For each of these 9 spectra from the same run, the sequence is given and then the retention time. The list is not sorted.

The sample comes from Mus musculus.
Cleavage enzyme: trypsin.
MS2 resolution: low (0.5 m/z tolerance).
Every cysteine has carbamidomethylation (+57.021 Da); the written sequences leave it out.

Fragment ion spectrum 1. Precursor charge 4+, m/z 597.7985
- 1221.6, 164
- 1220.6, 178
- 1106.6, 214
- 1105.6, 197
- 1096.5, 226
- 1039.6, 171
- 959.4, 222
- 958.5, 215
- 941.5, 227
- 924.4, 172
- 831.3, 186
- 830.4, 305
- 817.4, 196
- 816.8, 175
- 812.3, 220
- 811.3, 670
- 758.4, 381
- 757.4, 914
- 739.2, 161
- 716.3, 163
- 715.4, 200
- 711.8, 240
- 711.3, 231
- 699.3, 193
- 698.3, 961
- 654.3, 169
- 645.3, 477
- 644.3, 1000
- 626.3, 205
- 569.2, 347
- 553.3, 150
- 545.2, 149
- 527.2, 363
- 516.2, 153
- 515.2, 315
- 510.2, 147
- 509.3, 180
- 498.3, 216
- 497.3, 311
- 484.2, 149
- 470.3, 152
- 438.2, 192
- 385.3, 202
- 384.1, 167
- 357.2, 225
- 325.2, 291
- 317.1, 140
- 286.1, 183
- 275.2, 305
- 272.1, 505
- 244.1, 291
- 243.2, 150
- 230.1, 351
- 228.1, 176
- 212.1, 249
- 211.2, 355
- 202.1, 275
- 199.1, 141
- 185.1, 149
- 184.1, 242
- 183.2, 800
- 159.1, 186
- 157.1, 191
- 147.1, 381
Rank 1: GDTKLEIPLNSDFQDNYYKK
Certainty: secure, 99%
Marked peaks:
ion	m/z
b6	644.3
y5-17	698.3
b7	757.4
b6 13C	645.3
y1	147.1
b7 13C	758.4
b5	515.2
b5-18	497.3
y6	830.4
y2	275.2
y11^2	711.8
y7-17	941.5
y7	958.5
b6-18	626.3
b4-17	385.3
y5	715.4
y8	1105.6
y5-17 13C	699.3
y3	438.2
y6 13C	831.3
y9	1220.6
y13^2	816.8
y10^2	654.3
b4-18	384.1
y9 13C	1221.6
y8^2	553.3
b9^2	484.2
Recorded at 98.2 min

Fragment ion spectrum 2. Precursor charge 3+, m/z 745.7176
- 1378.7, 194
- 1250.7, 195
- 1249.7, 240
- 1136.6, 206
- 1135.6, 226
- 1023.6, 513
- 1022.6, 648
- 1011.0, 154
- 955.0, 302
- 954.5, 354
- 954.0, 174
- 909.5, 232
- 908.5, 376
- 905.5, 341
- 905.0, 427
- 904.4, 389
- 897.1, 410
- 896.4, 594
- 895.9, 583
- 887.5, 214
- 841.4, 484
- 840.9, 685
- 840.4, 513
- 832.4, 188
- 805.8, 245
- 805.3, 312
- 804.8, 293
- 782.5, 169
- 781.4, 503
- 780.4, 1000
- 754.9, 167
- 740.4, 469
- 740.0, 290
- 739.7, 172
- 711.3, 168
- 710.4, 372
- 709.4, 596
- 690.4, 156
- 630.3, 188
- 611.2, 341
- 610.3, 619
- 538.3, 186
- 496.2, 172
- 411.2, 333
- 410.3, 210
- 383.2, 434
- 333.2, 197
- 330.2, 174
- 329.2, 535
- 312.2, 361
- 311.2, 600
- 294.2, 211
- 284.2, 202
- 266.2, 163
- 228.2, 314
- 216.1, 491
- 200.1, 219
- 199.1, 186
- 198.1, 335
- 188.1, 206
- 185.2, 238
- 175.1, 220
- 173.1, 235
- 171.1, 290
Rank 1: QSLVQATEENLNKAVNYASR
Certainty: secure, 99%
Marked peaks:
ion	m/z
y7	780.4
y15^2	840.9
y9	1022.6
y5	610.3
b3-18	311.2
y6	709.4
b3	329.2
y9 13C	1023.6
y7 13C	781.4
b2	216.1
y16^2	904.4
y8	908.5
y14^2	805.3
precursor-18^3	740.0
y11	1249.7
y8 13C	909.5
y10	1135.6
y1	175.1
b4-18	410.3
a2	188.1
y3	333.2
y11 13C	1250.7
y12	1378.7
b5-18	538.3
y17^2	954.0
y4	496.2
y18^2	1011.0
Recorded at 118.9 min

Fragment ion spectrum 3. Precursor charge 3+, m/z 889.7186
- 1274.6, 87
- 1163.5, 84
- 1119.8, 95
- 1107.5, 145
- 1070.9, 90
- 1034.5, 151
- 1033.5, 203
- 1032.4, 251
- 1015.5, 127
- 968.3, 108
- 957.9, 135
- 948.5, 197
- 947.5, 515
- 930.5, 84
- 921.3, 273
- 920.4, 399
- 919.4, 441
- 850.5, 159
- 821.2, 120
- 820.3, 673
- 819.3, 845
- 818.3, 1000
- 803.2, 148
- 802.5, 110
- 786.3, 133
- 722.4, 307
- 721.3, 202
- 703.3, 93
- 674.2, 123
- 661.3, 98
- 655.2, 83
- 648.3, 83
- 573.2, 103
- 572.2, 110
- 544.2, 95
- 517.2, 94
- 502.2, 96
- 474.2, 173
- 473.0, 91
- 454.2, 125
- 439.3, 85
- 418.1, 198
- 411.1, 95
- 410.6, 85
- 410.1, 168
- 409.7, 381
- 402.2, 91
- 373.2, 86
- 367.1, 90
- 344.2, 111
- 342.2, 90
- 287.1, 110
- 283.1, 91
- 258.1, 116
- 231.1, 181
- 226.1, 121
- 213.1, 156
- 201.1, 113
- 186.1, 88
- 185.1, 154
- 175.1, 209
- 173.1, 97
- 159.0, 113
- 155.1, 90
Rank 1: SAQGEAEIETEETEMLTPGMDNER
Certainty: secure, 99%
Marked peaks:
ion	m/z
y7	818.3
y8	919.4
y7^2	409.7
y9	1032.4
y1	175.1
y9 13C	1033.5
y6	721.3
y3	418.1
b8	786.3
y9-17	1015.5
b2	159.0
b4	344.2
b3	287.1
b6	544.2
b12 or y11-18	1274.6
y10	1163.5
b7-18	655.2
Recorded at 114.1 min

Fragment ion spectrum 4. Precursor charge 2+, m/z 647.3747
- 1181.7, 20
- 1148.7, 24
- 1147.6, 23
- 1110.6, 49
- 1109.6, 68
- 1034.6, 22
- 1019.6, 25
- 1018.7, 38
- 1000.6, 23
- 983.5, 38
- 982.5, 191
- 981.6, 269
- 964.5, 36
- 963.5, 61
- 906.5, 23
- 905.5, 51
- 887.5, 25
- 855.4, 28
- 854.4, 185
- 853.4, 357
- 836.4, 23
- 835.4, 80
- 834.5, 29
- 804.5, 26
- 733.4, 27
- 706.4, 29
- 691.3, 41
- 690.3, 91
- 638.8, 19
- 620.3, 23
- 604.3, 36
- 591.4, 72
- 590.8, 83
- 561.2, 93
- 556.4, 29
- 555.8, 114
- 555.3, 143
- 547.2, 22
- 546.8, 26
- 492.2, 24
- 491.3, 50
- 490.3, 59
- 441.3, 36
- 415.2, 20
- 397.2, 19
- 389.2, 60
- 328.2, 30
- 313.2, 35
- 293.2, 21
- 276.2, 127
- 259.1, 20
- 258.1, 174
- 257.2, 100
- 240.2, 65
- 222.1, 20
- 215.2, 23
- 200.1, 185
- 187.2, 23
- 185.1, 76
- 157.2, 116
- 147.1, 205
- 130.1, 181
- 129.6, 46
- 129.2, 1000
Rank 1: LAKKYEATLEK
Certainty: secure, 99%
Marked peaks:
ion	m/z
y1-18	129.2
y7	853.4
y8	981.6
y1	147.1
y8 13C	982.5
y7 13C	854.4
y2-18	258.1
y9^2	555.3
y2	276.2
a2	157.2
y5	561.2
y6	690.3
y10^2	590.8
y7-18	835.4
b2	185.1
y9	1109.6
y8-18	963.5
y3	389.2
y4	490.3
b8	905.5
y9 13C	1110.6
y6 13C	691.3
b9	1018.7
b5	604.3
b4	441.3
b3	313.2
b6	733.4
b7	804.5
b8-18	887.5
b9 13C	1019.6
b9-18	1000.6
b8 13C	906.5
b10	1147.6
Recorded at 28.7 min

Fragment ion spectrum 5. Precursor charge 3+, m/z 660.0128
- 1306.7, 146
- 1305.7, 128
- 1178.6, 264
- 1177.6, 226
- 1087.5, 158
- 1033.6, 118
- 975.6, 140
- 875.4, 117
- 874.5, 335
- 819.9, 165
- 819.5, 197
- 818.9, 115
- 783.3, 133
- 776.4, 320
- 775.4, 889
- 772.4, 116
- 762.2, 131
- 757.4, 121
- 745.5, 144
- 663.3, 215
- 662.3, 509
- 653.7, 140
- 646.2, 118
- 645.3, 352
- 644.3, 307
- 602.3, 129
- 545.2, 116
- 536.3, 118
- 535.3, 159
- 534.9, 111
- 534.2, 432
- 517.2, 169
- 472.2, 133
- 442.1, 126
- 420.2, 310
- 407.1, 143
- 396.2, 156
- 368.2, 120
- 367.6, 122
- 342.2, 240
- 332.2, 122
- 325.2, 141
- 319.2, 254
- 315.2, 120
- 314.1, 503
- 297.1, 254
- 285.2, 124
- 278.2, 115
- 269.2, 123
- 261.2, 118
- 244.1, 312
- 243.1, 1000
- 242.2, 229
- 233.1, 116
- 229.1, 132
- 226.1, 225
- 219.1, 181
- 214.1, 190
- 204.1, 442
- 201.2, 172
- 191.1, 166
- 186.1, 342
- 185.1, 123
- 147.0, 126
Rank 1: AGNVAFLKDSTVLQNTDGK
Certainty: secure, 99%
Marked peaks:
ion	m/z
b3	243.1
y7	775.4
y6	662.3
y2	204.1
y5	534.2
y6-17	645.3
y2-18	186.1
y8	874.5
y7 13C	776.4
y4	420.2
y6-18 or y12-18^2	644.3
y3	319.2
b4	342.2
y11	1177.6
b3-17	226.1
y6 13C	663.3
y5-17	517.2
b4-17	325.2
y9	975.6
y14^2 or b8-18	783.3
b12^2	602.3
y12	1305.7
y1	147.0
y7-18	757.4
y6-17 13C	646.2
y8 13C	875.4
y15^2	818.9
Recorded at 86.7 min

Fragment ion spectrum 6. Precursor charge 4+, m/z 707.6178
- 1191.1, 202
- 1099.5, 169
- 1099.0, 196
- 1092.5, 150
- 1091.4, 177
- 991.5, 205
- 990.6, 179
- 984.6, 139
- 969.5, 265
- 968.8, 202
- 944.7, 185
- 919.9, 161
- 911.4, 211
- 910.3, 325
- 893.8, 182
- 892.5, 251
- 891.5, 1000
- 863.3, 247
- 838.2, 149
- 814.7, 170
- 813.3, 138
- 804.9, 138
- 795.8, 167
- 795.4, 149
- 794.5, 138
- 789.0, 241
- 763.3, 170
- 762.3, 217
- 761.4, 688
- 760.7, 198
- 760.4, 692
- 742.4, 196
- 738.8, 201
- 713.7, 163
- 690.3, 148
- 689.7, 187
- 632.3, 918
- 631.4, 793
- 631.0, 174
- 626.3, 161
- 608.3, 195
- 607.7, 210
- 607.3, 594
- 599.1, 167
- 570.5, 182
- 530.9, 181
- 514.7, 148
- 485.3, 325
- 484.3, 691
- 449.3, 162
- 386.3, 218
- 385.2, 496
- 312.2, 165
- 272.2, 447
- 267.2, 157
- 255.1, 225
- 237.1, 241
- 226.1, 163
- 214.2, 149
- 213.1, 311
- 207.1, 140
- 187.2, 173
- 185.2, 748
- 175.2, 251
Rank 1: IVVHKESGEKEEHSFTVMEFVLPR
Certainty: secure, 99%
Marked peaks:
ion	m/z
y7	891.5
y5	631.4
a2	185.2
y6	760.4
y4	484.3
y3	385.2
y2	272.2
b2	213.1
y7 13C	892.5
y1	175.2
y2-17	255.1
b19^2	1099.0
y6-18	742.4
y8	990.6
b3	312.2
b4	449.3
b14^2	795.4
b18^3	690.3
Recorded at 97.6 min

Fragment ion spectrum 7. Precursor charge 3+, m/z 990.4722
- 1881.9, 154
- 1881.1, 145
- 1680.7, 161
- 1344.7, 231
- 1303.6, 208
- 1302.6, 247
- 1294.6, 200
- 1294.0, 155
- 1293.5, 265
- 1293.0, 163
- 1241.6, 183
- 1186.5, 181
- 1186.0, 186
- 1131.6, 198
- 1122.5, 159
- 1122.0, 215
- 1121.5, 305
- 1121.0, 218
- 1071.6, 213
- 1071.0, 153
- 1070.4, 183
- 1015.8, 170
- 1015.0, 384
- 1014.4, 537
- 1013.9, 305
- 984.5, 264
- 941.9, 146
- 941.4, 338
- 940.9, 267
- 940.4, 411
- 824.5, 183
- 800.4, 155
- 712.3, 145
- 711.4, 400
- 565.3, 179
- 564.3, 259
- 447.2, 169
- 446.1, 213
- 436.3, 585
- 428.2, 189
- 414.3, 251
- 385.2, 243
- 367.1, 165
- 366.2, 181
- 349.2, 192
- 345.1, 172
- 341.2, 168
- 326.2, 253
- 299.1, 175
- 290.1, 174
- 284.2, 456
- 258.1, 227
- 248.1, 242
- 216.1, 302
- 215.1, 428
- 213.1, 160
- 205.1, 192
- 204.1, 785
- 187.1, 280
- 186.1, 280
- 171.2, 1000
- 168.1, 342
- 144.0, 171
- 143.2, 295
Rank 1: AVLTSQETLFGGSDCTGNFCLFKSTTK
Certainty: secure, 99%
Marked peaks:
ion	m/z
b2	171.2
y4	436.3
y18^2	1014.4
b3	284.2
y17^2	940.4
y6	711.4
a2	143.2
y23^2	1293.5
y8 or b19-18^2	984.5
y5	564.3
y11	1302.6
b4	385.2
y2	248.1
y20^2 or b21-18^2	1121.0
y11 13C	1303.6
y9	1131.6
y3	349.2
y21^2	1186.0
y7	824.5
y19^2	1070.4
Recorded at 123.5 min

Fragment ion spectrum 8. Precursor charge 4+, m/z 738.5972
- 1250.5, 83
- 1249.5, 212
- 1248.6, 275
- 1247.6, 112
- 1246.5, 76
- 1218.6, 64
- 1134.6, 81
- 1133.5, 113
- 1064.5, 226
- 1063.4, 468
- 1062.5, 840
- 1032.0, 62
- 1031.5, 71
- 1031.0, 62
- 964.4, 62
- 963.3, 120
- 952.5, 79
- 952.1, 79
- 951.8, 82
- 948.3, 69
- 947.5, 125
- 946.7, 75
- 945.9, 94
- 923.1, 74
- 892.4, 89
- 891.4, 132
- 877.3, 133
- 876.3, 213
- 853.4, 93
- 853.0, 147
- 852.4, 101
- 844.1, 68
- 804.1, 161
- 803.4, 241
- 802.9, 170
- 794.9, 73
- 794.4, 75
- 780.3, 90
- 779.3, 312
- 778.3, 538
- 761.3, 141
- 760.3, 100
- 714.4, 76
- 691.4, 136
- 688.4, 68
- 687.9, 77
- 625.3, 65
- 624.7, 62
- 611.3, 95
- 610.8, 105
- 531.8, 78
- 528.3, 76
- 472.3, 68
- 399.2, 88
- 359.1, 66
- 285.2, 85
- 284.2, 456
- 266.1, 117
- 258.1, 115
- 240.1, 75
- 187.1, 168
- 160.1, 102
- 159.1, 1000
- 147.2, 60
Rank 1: VSDERSSDADWVTEKLNQISYEDHK
Certainty: secure, 99%
Marked peaks:
ion	m/z
imm W	159.1
b10	1062.5
y6	778.3
b10 13C	1063.4
y2	284.2
y6 13C	779.3
b11	1248.6
b8	876.3
b11 13C	1249.5
y13^2	802.9
b2	187.1
b7	761.3
y5	691.4
b8 13C	877.3
y7	891.4
b9	947.5
y2-18	266.1
y9	1133.5
y14^2	852.4
y6-18 or y19^3	760.3
y7 13C	892.4
y3	399.2
y24^3	951.8
y9 13C	1134.6
b10^2	531.8
y10	1246.5
y4	528.3
b18^2	1031.5
b9 13C	948.3
y1	147.2
Recorded at 100.2 min

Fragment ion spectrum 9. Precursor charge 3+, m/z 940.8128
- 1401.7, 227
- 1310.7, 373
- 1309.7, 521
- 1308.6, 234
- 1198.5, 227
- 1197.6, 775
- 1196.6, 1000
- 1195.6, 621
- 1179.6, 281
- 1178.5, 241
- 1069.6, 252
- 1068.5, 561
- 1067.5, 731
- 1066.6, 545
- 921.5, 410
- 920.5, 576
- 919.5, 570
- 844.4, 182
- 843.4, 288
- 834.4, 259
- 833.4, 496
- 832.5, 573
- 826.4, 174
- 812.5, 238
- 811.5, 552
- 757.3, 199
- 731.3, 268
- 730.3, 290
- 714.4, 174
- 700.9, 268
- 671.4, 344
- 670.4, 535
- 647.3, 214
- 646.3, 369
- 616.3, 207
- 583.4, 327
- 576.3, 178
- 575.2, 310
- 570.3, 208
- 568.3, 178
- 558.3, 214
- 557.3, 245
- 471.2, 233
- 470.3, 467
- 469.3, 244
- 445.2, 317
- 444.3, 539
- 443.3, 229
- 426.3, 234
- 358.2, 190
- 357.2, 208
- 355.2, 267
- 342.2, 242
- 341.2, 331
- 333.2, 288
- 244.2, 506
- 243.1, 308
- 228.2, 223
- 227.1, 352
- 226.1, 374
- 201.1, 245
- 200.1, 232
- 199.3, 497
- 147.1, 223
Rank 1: ILKDLSPQDQFNLIEFSGEANQWK
Certainty: secure, 99%
Marked peaks:
ion	m/z
y10	1195.6
y7	832.5
y8	919.5
y9	1066.6
y3-17	444.3
b6	670.4
a2	199.3
b4	470.3
y5	646.3
b5	583.4
y4	575.2
y2	333.2
b12^2	700.9
b3	355.2
y4-18	557.3
y10-17	1178.5
y11	1308.6
y3-18	443.3
y1	147.1
b10^2	570.3
y6-18 or b13^2	757.3
Recorded at 127.5 min